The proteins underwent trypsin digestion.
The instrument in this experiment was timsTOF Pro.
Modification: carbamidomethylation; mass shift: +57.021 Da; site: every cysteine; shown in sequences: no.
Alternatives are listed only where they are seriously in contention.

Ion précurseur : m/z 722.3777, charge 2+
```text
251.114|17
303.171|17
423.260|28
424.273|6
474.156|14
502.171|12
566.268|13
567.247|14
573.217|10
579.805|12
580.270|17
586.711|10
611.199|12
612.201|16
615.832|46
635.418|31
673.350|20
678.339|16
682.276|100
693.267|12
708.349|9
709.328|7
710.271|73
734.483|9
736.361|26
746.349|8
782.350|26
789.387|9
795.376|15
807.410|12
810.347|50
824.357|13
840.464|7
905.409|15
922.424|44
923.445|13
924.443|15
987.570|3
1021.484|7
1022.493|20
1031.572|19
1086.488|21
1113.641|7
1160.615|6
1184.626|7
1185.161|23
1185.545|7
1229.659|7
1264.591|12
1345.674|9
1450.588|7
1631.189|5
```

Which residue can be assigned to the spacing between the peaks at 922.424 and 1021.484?
Delta = 99.060; match: valine (V) (residue mass 99.068).

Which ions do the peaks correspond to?
423.260 y3; 573.217 b6; 579.805 y10²⁺; 635.418 y5; 682.276 a7; 710.271 b7; 734.483 y6; 922.424 b9; 1021.484 b10; 1229.659 y11

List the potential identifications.
VDAGDDHVLVYLK
Certainty: 99%

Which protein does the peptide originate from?
Alpha-2-macroglobulin-like protein 1 (LOC113057409, A0A6P6L7T1, Carassius auratus), residues 1412 to 1424 (not unique: other genes encoding it, 24).

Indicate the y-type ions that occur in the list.
y3, y5, y6, y10 and y11.

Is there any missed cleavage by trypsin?
No missed sites.